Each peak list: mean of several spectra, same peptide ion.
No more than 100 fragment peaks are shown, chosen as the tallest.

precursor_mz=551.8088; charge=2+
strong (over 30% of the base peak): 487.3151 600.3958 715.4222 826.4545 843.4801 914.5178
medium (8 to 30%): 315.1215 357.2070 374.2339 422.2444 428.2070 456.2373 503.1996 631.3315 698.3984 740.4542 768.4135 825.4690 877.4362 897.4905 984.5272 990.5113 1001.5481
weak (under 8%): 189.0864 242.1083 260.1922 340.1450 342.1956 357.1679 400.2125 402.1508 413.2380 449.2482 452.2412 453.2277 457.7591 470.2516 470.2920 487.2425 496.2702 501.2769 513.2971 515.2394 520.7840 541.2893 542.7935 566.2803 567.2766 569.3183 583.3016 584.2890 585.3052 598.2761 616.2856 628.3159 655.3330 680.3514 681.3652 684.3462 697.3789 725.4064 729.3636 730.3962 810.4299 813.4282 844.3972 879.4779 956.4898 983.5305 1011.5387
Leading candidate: TSAQDIINLK
Probability correct: 99%
PTMs: none; Elemental formula: C47H83N13O17; Cleavages seen: 9 of 9
Ion assignments:
y6: 715.42
y8: 914.52
y7: 843.48
y7-NH3: 826.45
y4: 487.32
y5: 600.40
y3: 374.23
y9: 1001.55
y8-NH3: 897.49
b5: 503.20
y7-H2O: 825.47
y3-NH3: 357.21
int(AQDI): 428.21
y9-NH3: 984.53
int(AQD): 315.12
y7++: 422.24
y6-NH3: 698.40
int(DIIN): 456.24
b6: 616.29
y8++: 457.76
y7-H2O++: 413.24
p-H2O++: 542.79
y2: 260.19
int(DII): 342.20
y9-H2O: 983.53
y9++: 501.28
int(QDI): 357.17
b3-H2O: 242.11
y4-NH3: 470.29
y8-NH3++: 449.25
int(SAQD): 402.15
b7: 729.36
int(QDII): 470.25
b6-H2O: 598.28
b2: 189.09
b9: 956.49

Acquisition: Organism: Zea mays. How were the ions fragmented? By CID.